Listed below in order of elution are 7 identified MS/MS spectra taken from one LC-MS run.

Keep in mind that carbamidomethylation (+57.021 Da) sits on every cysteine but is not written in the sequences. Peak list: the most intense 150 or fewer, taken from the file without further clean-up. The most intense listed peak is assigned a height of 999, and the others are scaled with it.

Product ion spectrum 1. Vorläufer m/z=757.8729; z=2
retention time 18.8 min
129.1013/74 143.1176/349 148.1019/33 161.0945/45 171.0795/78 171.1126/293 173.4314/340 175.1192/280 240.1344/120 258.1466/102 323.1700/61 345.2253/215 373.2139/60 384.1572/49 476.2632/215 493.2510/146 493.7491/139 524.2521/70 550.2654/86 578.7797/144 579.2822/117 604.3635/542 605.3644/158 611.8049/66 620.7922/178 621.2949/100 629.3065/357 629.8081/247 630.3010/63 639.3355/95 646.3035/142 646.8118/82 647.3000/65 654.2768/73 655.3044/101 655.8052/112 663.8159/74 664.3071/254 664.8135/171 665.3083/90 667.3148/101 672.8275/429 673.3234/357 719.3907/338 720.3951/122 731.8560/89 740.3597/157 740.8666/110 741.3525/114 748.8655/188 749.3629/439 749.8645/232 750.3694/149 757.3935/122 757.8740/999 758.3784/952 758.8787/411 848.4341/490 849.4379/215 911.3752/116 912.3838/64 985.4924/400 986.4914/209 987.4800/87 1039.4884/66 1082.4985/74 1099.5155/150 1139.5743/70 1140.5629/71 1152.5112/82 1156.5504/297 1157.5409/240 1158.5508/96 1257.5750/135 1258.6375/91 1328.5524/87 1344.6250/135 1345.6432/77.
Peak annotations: y1 = 175.1192 | y3 = 345.2253 | y4 = 476.2632 | y5 = 604.3635 | y6 = 719.3907 | y7 = 848.4341 | y8 = 985.4924 | y8^2 = 493.2510 | y9 = 1099.5155 | y9^2 = 550.2654 | y10 = 1156.5504 | y10^2 = 578.7797 | y11^2 = 629.3065 | y12 = 1344.6250 | y12^2 = 672.8275 | b2 = 171.1126 | b3 = 258.1466 | b7 = 667.3148 | b9 = 911.3752 | b10 = 1039.4884 | y9-17 = 1082.4985 | y11-17^2 = 620.7922 | y12-18^2 = 663.8159 | y12-17^2 = 664.3071 | b3-18 = 240.1344 | b11-18 = 1152.5112 | a2 = 143.1176 | precursor-18^2 = 748.8655 | precursor-17^2 = 749.3629 | precursor^2 = 757.8740 | y8^2 iso1 = 493.7491 | y10^2 iso1 = 579.2822 | y5 iso1 = 605.3644 | y11-17^2 iso1 = 621.2949 | y11^2 iso1 = 629.8081 | y12-17^2 iso1 = 664.8135 | y12^2 iso1 = 673.3234 | y6 iso1 = 720.3951 | precursor-17^2 iso1 = 749.8645 | precursor-17^2 iso2 = 750.3694 | precursor^2 iso1 = 758.3784 | precursor^2 iso2 = 758.8787 | y7 iso1 = 849.4379 | b9 iso1 = 912.3838 | y8 iso1 = 986.4914
Top hit: GLSTGNHEDKMGIR
Confidence in the match: secure
Molecular formula: C61H103N21O22S
Precursor error: +0.3 ppm

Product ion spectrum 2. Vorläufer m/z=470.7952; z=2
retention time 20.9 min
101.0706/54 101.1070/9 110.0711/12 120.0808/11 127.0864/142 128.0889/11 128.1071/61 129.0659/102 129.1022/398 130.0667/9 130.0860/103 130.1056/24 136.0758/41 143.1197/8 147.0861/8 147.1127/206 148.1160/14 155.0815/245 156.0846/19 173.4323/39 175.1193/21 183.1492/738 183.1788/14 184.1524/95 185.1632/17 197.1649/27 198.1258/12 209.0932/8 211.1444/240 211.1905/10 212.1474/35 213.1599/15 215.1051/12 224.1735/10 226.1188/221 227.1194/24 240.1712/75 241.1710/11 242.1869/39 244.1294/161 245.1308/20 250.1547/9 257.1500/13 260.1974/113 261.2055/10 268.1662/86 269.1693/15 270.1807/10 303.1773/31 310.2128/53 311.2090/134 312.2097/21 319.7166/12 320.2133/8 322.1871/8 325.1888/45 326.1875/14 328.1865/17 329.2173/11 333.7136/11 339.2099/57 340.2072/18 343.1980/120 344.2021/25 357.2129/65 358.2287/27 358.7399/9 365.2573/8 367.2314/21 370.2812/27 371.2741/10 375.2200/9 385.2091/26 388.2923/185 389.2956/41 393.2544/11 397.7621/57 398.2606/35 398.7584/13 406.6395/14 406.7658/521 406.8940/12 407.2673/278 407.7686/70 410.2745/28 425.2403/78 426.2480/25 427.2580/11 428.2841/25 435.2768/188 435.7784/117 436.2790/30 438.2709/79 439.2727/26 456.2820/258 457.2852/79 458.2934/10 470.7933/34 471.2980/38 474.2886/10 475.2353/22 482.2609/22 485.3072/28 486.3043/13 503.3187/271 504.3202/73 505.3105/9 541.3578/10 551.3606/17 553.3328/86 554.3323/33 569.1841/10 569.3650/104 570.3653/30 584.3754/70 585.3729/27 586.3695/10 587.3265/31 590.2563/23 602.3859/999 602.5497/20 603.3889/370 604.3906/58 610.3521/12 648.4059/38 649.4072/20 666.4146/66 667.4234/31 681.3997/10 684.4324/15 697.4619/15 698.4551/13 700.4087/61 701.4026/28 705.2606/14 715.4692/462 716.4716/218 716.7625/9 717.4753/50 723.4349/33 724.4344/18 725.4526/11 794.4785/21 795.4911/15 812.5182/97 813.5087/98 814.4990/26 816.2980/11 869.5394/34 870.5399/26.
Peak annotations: y1 = 147.1127 | y2 = 260.1974 | y3 = 388.2923 | y4 = 503.3187 | y5 = 602.3859 | y6 = 715.4692 | y7 = 812.5182 | y7^2 = 406.7658 | y8 = 869.5394 | y8^2 = 435.2768 | b2 = 129.0659 | b3 = 226.1188 | b5 = 438.2709 | b7 = 681.3997 | b8 = 794.4785 | y1-18 = 129.1022 | y1-17 = 130.0860 | y2-18 = 242.1869 | y3-18 = 370.2812 | y4-18 = 485.3072 | y5-18 = 584.3754 | y6-18 = 697.4619 | y7-18^2 = 397.7621 | a2 = 101.0706 | a3 = 198.1258 | a5 = 410.2745 | precursor^2 = 470.7933 | int(GP-28) = 127.0864 | int(GP) = 155.0815 | int(PI-28) = 183.1492 | int(IV-28) = 185.1632 | int(PI) = 211.1444 | int(IV) = 213.1599 | int(DK) = 244.1294 | int(GPI) = 268.1662 | int(PIV) = 310.2128 | int(IVD) = 328.1865 | int(VDK) = 343.1980 | int(DKI) = 357.2129 | int(GPIV) = 367.2314 | int(PIVD) = 425.2403 | int(IVDK) = 456.2820 | int(PIVDK) = 553.3328 | int(PIVDKI) = 666.4146 | immonium K = 101.1070 | int(GP-28) iso1 = 128.0889 | y1-18 iso1 = 130.1056 | y1 iso1 = 148.1160 | int(GP) iso1 = 156.0846 | int(PI-28) iso1 = 184.1524 | int(PI) iso1 = 212.1474 | b3 iso1 = 227.1194 | int(DK) iso1 = 245.1308 | int(GPI) iso1 = 269.1693 | int(VDK) iso1 = 344.2021 | y3 iso1 = 389.2956 | y7-18^2 iso1 = 398.2606 | y7-18^2 iso2 = 398.7584 | y7^2 iso1 = 407.2673 | y7^2 iso2 = 407.7686 | int(PIVD) iso1 = 426.2480 | y8^2 iso1 = 435.7784 | y8^2 iso2 = 436.2790 | b5 iso1 = 439.2727 | int(IVDK) iso1 = 457.2852 | precursor^2 iso1 = 471.2980 | y4 iso1 = 504.3202 | int(PIVDK) iso1 = 554.3323 | y5 iso1 = 603.3889 | y5 iso2 = 604.3906 | int(PIVDKI) iso1 = 667.4234 | y6 iso1 = 716.4716 | y6 iso2 = 717.4753 | y8 iso1 = 870.5399
Top hit: AGPIVDKIK
Confidence in the match: secure
Molecular formula: C43H77N11O12
Precursor error: +0.6 ppm

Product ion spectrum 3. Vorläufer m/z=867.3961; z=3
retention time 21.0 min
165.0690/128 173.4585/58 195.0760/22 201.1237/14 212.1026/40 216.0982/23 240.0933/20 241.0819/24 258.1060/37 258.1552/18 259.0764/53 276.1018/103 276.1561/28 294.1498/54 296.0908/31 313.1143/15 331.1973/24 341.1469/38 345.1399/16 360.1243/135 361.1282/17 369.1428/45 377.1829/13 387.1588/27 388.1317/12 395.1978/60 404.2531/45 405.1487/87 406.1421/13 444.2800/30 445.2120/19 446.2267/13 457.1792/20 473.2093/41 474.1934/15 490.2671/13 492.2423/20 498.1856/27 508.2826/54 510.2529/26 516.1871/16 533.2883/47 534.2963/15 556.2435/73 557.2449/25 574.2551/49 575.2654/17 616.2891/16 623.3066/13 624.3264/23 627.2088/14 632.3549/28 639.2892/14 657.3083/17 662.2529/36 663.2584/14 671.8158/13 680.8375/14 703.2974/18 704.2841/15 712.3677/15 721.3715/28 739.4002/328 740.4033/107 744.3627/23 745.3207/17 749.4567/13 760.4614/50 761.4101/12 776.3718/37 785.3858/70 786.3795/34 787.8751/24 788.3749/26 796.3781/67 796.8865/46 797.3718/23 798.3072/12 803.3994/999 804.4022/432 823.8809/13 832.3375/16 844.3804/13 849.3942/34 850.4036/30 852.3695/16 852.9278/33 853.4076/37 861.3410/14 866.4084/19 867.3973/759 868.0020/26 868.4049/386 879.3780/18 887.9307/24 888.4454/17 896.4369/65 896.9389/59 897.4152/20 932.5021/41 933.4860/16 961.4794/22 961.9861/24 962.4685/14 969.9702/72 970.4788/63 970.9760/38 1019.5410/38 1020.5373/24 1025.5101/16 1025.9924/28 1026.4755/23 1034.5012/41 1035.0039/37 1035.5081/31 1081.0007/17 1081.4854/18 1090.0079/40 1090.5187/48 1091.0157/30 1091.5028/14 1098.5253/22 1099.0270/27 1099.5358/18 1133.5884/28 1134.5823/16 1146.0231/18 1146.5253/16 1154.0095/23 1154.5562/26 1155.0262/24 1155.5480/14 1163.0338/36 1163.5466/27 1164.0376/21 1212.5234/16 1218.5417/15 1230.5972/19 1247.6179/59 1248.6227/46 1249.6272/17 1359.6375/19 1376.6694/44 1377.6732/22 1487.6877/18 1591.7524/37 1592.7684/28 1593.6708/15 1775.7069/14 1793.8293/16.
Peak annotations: y2 = 276.1561 | y3 = 404.2531 | y4 = 533.2883 | y5 = 632.3549 | y6 = 760.4614 | y8 = 932.5021 | y9 = 1019.5410 | y10 = 1133.5884 | y11 = 1247.6179 | y11^2 = 624.3264 | y12 = 1376.6694 | y14 = 1591.7524 | y14^2 = 796.3781 | y15^2 = 852.9278 | y16^2 = 896.4369 | y17^2 = 969.9702 | y18^2 = 1034.5012 | y19^2 = 1098.5253 | b2 = 276.1018 | b3 = 405.1487 | b5 = 662.2529 | b20^2 = 1163.0338 | y11-17 = 1230.5972 | y12-17 = 1359.6375 | y13-17 = 1487.6877 | y13-17^2 = 744.3627 | y14-17^2 = 787.8751 | y16-17^2 = 887.9307 | y17-17^2 = 961.4794 | y18-18^2 = 1025.5101 | y18-17^2 = 1025.9924 | y19-17^2 = 1090.0079 | y20-17^2 = 1154.5562 | b2-64 = 212.1026 | b2-17 = 259.0764 | b3-64 = 341.1469 | b4-17 = 516.1871 | b6-64 = 745.3207 | b20-18^2 = 1154.0095 | b21-18^2 = 1218.5417 | precursor^3 = 867.3973 | int(SQE) = 345.1399 | y4 iso1 = 534.2963 | b5 iso1 = 663.2584 | y14-17^2 iso1 = 788.3749 | y14^2 iso1 = 796.8865 | y16^2 iso1 = 896.9389 | y17-17^2 iso1 = 961.9861 | y17^2 iso1 = 970.4788 | y17^2 iso2 = 970.9760 | y9 iso1 = 1020.5373 | y18^2 iso1 = 1035.0039 | y18^2 iso2 = 1035.5081 | y19-17^2 iso1 = 1090.5187 | y19-17^2 iso2 = 1091.0157 | y19^2 iso1 = 1099.0270 | y19^2 iso2 = 1099.5358 | y10 iso1 = 1134.5823 | y11 iso1 = 1248.6227 | y11 iso2 = 1249.6272 | y12 iso1 = 1377.6732 | y14 iso1 = 1592.7684
Top hit: M(+15.99)QEQEFSLSQENNSGDKVEKEK
Confidence in the match: secure
Molecular formula: C106H170N30O44S
Precursor error: -1.7 ppm

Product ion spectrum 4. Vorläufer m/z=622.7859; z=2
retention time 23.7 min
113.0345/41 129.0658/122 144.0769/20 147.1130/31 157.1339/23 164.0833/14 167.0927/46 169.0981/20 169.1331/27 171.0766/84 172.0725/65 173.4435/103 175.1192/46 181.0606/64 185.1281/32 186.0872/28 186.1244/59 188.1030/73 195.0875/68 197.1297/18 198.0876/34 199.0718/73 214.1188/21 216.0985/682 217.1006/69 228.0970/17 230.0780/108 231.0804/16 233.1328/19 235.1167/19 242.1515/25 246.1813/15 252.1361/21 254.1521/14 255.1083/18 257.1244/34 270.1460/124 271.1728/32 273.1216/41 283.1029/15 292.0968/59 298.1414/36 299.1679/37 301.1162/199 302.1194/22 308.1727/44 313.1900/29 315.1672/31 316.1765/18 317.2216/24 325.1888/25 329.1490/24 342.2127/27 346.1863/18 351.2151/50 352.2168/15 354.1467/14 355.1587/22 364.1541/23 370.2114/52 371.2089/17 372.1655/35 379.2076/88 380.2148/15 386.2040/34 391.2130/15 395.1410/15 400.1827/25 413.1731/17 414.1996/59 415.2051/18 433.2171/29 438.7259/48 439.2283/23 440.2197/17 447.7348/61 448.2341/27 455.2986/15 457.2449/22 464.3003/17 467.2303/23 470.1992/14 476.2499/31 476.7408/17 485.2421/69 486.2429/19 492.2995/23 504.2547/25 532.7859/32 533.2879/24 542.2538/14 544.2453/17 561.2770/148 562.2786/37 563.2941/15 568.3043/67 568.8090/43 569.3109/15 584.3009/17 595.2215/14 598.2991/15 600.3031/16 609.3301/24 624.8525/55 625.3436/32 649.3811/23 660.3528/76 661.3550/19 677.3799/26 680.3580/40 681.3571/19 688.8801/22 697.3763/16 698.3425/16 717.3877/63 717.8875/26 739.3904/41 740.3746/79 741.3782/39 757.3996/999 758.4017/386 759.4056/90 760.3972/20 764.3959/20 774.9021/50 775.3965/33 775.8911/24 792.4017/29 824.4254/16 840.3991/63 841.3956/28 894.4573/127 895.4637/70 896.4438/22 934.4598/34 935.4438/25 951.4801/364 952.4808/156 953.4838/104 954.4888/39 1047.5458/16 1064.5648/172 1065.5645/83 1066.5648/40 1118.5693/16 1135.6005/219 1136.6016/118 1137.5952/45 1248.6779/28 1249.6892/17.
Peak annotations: y1 = 147.1130 | y2 = 246.1813 | y3 = 317.2216 | y5 = 609.3301 | y6 = 680.3580 | y7 = 840.3991 | b3 = 292.0968 | y9-17^2 = 542.2538 | b3-64 = 228.0970 | y6 iso1 = 681.3571 | y7 iso1 = 841.3956
Top hit: SGM(+15.99)LCAYEAVK
Confidence in the match: probable
Molecular formula: C52H85N13O18S2
Precursor error: -0.4 ppm

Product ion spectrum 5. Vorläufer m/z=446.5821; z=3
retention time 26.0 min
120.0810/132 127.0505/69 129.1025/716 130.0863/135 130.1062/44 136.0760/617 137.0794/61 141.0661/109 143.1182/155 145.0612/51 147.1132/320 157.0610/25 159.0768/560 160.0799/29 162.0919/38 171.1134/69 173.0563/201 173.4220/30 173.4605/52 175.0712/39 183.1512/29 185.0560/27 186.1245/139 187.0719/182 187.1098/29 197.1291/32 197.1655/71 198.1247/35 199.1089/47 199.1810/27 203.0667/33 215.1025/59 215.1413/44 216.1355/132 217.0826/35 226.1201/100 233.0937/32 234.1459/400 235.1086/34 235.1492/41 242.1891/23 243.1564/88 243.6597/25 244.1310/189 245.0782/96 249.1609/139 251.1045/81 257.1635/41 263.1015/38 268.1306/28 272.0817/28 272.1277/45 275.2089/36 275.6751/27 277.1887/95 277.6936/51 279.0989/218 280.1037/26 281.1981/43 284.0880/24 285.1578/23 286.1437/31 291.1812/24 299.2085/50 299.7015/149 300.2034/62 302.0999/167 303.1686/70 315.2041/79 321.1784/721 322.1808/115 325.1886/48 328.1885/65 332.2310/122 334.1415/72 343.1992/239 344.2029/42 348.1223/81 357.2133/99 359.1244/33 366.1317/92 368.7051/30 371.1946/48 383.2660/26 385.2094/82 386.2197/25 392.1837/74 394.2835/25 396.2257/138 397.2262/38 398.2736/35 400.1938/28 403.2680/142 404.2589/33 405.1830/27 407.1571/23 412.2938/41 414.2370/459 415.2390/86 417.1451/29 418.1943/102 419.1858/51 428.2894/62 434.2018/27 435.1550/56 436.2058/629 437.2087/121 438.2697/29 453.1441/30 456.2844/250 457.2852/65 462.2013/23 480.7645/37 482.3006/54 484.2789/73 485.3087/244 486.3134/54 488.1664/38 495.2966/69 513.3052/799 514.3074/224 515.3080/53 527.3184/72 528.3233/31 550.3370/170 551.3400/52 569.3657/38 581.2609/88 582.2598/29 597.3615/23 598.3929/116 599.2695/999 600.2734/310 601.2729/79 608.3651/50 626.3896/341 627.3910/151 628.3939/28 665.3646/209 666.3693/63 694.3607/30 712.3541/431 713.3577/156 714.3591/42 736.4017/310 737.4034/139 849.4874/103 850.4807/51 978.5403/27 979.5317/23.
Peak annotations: y1 = 147.1132 | y2 = 234.1459 | y3 = 321.1784 | y4 = 436.2058 | y5 = 599.2695 | y6 = 712.3541 | b2 = 171.1134 | b3 = 299.2085 | b4 = 414.2370 | b5 = 513.3052 | b6 = 626.3896 | y1-18 = 129.1025 | y1-17 = 130.0863 | y2-18 = 216.1355 | y3-18 = 303.1686 | y4-18 = 418.1943 | y5-18 = 581.2609 | b3-18 = 281.1981 | b4-18 = 396.2257 | b4-17^2 = 199.1089 | b5-18 = 495.2966 | a2 = 143.1182 | a5 = 485.3087 | a6 = 598.3929 | int(SS-18) = 157.0610 | int(SS) = 175.0712 | int(DS-18) = 185.0560 | int(DV-28) = 187.1098 | int(DS) = 203.0667 | int(DV) = 215.1025 | int(IK) = 242.1891 | int(KD) = 244.1310 | int(YD-28) = 251.1045 | int(YD) = 279.0989 | int(DVI) = 328.1885 | int(KDV) = 343.1992 | int(YDS-18) = 348.1223 | int(IKD) = 357.2133 | int(YDS) = 366.1317 | int(IYD) = 392.1837 | int(IKDV) = 456.2844 | immonium Y = 136.0760 | y1-18 iso1 = 130.1062 | immonium Y iso1 = 137.0794 | y2 iso1 = 235.1492 | int(YD) iso1 = 280.1037 | y3 iso1 = 322.1808 | int(KDV) iso1 = 344.2029 | b4-18 iso1 = 397.2262 | b4 iso1 = 415.2390 | y4 iso1 = 437.2087 | int(IKDV) iso1 = 457.2852 | a5 iso1 = 486.3134 | b5 iso1 = 514.3074 | b5 iso2 = 515.3080 | y5-18 iso1 = 582.2598 | y5 iso1 = 600.2734 | y5 iso2 = 601.2729 | b6 iso1 = 627.3910 | b6 iso2 = 628.3939 | y6 iso1 = 713.3577 | y6 iso2 = 714.3591
Top hit: GIKDVIIYDSSK
Confidence in the match: secure
Molecular formula: C60H100N14O20
Precursor error: +0.5 ppm
Probable second peptide in the scan: DAGDELADFAGKK (3+, m/z 446.22): b2 = 187.0719 | y2 = 275.2089 | y3 = 332.2310 | y4 = 403.2680 | b5 = 488.1664 | y5 = 550.3370 | y6 = 665.3646 | y7 = 736.4017 | y8 = 849.4874

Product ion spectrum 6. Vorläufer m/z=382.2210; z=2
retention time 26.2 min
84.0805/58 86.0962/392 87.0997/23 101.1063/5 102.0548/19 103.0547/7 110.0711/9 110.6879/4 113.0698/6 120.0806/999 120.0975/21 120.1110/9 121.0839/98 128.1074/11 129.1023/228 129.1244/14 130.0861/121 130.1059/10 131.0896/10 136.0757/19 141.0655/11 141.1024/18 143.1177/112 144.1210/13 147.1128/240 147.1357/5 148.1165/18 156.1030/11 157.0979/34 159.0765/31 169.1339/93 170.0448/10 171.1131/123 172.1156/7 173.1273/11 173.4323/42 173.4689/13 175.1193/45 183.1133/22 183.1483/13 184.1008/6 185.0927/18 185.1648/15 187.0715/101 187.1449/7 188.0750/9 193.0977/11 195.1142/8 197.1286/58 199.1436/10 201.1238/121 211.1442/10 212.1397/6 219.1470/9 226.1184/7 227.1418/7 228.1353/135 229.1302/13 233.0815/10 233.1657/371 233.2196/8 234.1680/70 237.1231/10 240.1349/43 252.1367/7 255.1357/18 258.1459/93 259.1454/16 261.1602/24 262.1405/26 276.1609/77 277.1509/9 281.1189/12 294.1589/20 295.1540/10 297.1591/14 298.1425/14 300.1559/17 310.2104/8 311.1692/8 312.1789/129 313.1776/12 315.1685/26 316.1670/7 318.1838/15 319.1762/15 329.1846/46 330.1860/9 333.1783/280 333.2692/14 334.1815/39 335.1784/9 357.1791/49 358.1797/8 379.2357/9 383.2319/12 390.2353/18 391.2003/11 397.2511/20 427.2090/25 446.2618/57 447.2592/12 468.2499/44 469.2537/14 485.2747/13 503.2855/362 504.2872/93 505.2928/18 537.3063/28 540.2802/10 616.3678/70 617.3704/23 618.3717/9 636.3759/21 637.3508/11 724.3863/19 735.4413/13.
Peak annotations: y1 = 147.1128 | y2 = 276.1609 | y3 = 333.1783 | y4 = 446.2618 | y5 = 503.2855 | y6 = 616.3678 | b2 = 261.1602 | b3 = 318.1838 | y1-18 = 129.1023 | y1-17 = 130.0861 | y2-18 = 258.1459 | y3-18 = 315.1685 | y5-18 = 485.2747 | a2 = 233.1657 | int(IG-28) = 143.1177 | int(GE-28) = 159.0765 | int(IG) = 171.1131 | int(GE) = 187.0715 | int(GLG) = 228.1353 | int(LGE) = 300.1559 | int(GLGE) = 357.1791 | immonium K-17 = 84.0805 | immonium L/I = 86.0962 | immonium K = 101.1063 | immonium E = 102.0548 | immonium F = 120.0806 | immonium L/I iso1 = 87.0997 | immonium F iso1 = 121.0839 | y1-18 iso1 = 130.1059 | y1-17 iso1 = 131.0896 | int(IG-28) iso1 = 144.1210 | y1 iso1 = 148.1165 | int(IG) iso1 = 172.1156 | int(GE) iso1 = 188.0750 | a2 iso1 = 234.1680 | y3 iso1 = 334.1815 | int(GLGE) iso1 = 358.1797 | y5 iso1 = 504.2872 | y5 iso2 = 505.2928 | y6 iso1 = 617.3704 | y6 iso2 = 618.3717
Top hit: FIGLGEK
Confidence in the match: secure
Molecular formula: C36H58N8O10
Precursor error: -0.2 ppm

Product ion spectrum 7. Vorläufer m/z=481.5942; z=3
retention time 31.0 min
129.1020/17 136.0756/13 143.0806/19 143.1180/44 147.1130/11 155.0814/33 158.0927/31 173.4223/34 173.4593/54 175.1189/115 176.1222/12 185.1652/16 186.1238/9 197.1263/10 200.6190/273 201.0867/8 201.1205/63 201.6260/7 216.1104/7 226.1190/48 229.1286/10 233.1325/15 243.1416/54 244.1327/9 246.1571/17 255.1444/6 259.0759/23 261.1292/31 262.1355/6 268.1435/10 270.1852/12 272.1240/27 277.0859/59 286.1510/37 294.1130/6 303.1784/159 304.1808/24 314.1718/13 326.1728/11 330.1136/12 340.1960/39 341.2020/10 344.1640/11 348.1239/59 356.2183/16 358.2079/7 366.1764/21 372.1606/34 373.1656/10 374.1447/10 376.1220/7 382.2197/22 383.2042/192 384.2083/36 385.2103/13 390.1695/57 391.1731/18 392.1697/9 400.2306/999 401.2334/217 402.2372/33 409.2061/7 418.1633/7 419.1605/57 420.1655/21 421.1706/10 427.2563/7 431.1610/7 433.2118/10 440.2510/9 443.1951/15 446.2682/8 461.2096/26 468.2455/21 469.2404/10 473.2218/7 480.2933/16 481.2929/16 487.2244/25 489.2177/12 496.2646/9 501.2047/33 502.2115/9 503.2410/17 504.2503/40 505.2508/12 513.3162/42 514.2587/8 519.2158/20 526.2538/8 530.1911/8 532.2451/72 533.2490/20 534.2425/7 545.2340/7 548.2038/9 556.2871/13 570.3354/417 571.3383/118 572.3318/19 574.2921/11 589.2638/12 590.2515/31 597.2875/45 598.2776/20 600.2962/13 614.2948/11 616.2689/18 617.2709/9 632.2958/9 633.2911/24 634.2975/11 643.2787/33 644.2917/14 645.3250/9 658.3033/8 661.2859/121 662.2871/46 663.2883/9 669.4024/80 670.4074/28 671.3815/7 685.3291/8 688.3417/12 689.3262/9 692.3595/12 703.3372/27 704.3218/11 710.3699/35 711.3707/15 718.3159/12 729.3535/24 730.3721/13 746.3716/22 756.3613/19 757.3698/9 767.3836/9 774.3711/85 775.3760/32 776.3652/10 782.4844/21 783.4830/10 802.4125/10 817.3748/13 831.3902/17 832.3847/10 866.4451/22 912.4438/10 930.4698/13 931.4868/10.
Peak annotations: y1 = 175.1189 | y2 = 246.1571 | y3 = 303.1784 | y4 = 400.2306 | y4^2 = 200.6190 | y5 = 513.3162 | y6 = 570.3354 | y7 = 669.4024 | y8 = 782.4844 | b2 = 143.0806 | b3 = 272.1240 | b4 = 419.1605 | b5 = 532.2451 | b6 = 661.2859 | b7 = 774.3711 | b9 = 930.4698 | y1-17 = 158.0927 | y2-17 = 229.1286 | y3-17 = 286.1510 | y4-18 = 382.2197 | y4-17 = 383.2042 | b5-64 = 468.2455 | b6-64 = 597.2875 | b6-18 = 643.2787 | b7-64 = 710.3699 | b7-18 = 756.3613 | b9-18 = 912.4438 | a3 = 244.1327 | a5 = 504.2503 | a6 = 633.2911 | a7 = 746.3716 | int(PG) = 155.0814 | int(AE) = 201.0867 | int(PGA) = 226.1190 | int(M(+15.99)L-28) = 233.1325 | int(EM(+15.99)-18) = 259.0759 | int(M(+15.99)L) = 261.1292 | int(EM(+15.99)) = 277.0859 | int(AEM(+15.99)-18) = 330.1136 | int(AEM(+15.99)) = 348.1239 | int(LEL) = 356.2183 | int(EM(+15.99)L-18) = 372.1606 | int(EM(+15.99)L) = 390.1695 | int(AEM(+15.99)L) = 461.2096 | int(EM(+15.99)LE) = 519.2158 | y1 iso1 = 176.1222 | y4^2 iso1 = 201.1205 | int(M(+15.99)L) iso1 = 262.1355 | y3 iso1 = 304.1808 | int(EM(+15.99)L-18) iso1 = 373.1656 | y4-17 iso1 = 384.2083 | y4-17 iso2 = 385.2103 | int(EM(+15.99)L) iso1 = 391.1731 | y4 iso1 = 401.2334 | y4 iso2 = 402.2372 | b4 iso1 = 420.1655 | b4 iso2 = 421.1706 | a5 iso1 = 505.2508 | b5 iso1 = 533.2490 | y6 iso1 = 571.3383 | a6 iso1 = 634.2975 | b6 iso1 = 662.2871 | b6 iso2 = 663.2883 | y7 iso1 = 670.4074 | b7-64 iso1 = 711.3707 | b7-18 iso1 = 757.3698 | b7 iso1 = 775.3760 | y8 iso1 = 783.4830
Top hit: AAEM(+15.99)LELVGIPGAR
Confidence in the match: secure
Molecular formula: C62H107N17O20S
Precursor error: +0.6 ppm

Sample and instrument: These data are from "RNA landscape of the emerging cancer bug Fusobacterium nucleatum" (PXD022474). The biological source of the sample is Fusobacterium nucleatum subsp. nucleatum ATCC 23726. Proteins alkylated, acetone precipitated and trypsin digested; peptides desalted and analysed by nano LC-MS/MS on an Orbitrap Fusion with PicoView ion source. Sample conditions: strain: ATCC 23726. Proteolytic enzyme: trypsin. Measured on Orbitrap Fusion (HCD).